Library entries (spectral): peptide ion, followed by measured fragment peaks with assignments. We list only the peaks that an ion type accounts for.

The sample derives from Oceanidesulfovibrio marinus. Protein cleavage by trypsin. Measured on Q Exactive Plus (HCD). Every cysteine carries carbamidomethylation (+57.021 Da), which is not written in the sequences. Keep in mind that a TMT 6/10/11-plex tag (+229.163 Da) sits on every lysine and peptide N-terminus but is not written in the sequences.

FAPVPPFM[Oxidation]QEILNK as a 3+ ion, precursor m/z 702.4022
* m/z:120.08; int:4; id:immonium F
* m/z:230.17; int:17; id:intact tag
* m/z:258.11; int:5; id:int QE
* m/z:276.10; int:5; id:int M[Oxidation]Q
* m/z:342.18; int:6; id:int PPF
* m/z:376.27; int:18; id:y1
* m/z:377.24; int:6; id:b1
* m/z:405.14; int:4; id:int M[Oxidation]QE
* m/z:448.27; int:18; id:b2
* m/z:489.22; int:11; id:int PPFM[Oxidation]
* m/z:490.32; int:35; id:y2
* m/z:545.33; int:9; id:b3
* m/z:603.40; int:36; id:y3
* m/z:616.40; int:18; id:a4
* m/z:617.27; int:8; id:int PPFM[Oxidation]Q
* m/z:644.40; int:100; id:b4
* m/z:699.40; int:9; id:y10-CH4SO^2
* m/z:716.49; int:19; id:y4
* m/z:722.89; int:3; id:y10-NH3^2
* m/z:731.40; int:11; id:y10^2
* m/z:746.32; int:14; id:int PPFM[Oxidation]QE
* m/z:845.53; int:7; id:y5
* m/z:973.59; int:6; id:y6
* m/z:985.57; int:6; id:b7
Reliability: 99%

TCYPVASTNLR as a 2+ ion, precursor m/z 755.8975
* m/z:158.09; int:16; id:y1-NH3
* m/z:175.12; int:95; id:y1
* m/z:230.17; int:100; id:intact tag
* m/z:271.18; int:15; id:y2-NH3
* m/z:303.22; int:22; id:a1
* m/z:331.22; int:58; id:b1
* m/z:463.25; int:16; id:a2
* m/z:491.25; int:53; id:b2
* m/z:626.32; int:32; id:a3
* m/z:654.31; int:79; id:b3
* m/z:746.89; int:86; id:precursor-H2O^2
* m/z:850.43; int:32; id:b5
* m/z:857.48; int:87; id:y8
* m/z:921.47; int:31; id:b6
* m/z:1008.50; int:17; id:b7
* m/z:1020.54; int:27; id:y9
* m/z:1180.58; int:39; id:y10
* m/z:1223.59; int:16; id:b9
Reliability: 99%

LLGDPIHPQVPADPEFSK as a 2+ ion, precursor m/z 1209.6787
* m/z:110.07; int:3; id:immonium H
* m/z:230.17; int:9; id:intact tag
* m/z:343.25; int:6; id:b1
* m/z:348.20; int:3; id:int PIH
* m/z:376.27; int:6; id:y1
* m/z:456.34; int:5; id:b2
* m/z:463.31; int:7; id:y2
* m/z:513.36; int:3; id:b3
* m/z:608.30; int:2; id:int PQVPAD
* m/z:610.38; int:8; id:y3
* m/z:628.39; int:66; id:b4
* m/z:672.38; int:4; id:int PIHPQV
* m/z:725.44; int:3; id:b5
* m/z:781.91; int:3; id:y12-H2O^2
* m/z:810.53; int:4; id:a6
* m/z:836.47; int:100; id:y5
* m/z:838.52; int:15; id:b6
* m/z:895.99; int:16; id:y14^2
* m/z:947.59; int:9; id:a7
* m/z:975.58; int:43; id:b7
* m/z:1119.59; int:26; id:y8
* m/z:1200.69; int:8; id:b9
* m/z:1218.66; int:4; id:y9
* m/z:1271.77; int:4; id:a10
* m/z:1299.76; int:11; id:b10
* m/z:1443.77; int:29; id:y11
* m/z:1580.83; int:5; id:y12
* m/z:1582.88; int:32; id:b13
* m/z:1790.96; int:13; id:y14
Reliability: 99%